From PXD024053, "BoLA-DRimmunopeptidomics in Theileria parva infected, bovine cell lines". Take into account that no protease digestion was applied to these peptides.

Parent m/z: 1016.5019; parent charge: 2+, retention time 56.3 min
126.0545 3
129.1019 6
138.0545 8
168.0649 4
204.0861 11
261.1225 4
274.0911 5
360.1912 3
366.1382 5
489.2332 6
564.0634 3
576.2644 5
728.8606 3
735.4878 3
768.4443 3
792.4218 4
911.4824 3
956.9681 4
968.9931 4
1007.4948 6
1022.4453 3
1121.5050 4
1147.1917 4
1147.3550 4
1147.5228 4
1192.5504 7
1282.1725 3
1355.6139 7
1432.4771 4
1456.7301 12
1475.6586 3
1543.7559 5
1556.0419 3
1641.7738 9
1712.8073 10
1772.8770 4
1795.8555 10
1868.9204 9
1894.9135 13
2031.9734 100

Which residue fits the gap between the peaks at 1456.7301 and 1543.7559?
The spacing comes out at 87.0258. That corresponds to serine (S), residue mass 87.0320.

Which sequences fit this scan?
YPVESPEGYVAYSKAATVT - 99%

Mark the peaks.
911.4824 -> y9 | 1456.7301 -> y14 | 728.8606 -> y14++ | 1543.7559 -> y15 | 1868.9204 -> y18 | 261.1225 -> b2 | 360.1912 -> b3 | 489.2332 -> b4 | 576.2644 -> b5 | 1022.4453 -> b9 | 1121.5050 -> b10 | 1192.5504 -> b11 | 1355.6139 -> b12 | 1641.7738 -> b15 | 1712.8073 -> b16 | 956.9681 -> b18++ | 1795.8555 -> b17-H2O | 1894.9135 -> b18-H2O | 1007.4948 -> parent-H2O++ | 2031.9734 -> parent

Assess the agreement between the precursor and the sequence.
m/z calculated: 1016.4991. Resulting error: +2.7 ppm.

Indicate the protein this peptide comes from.
Transferrin receptor protein 1 (TFRC, A0AAA9U1C1), residues 257 to 275.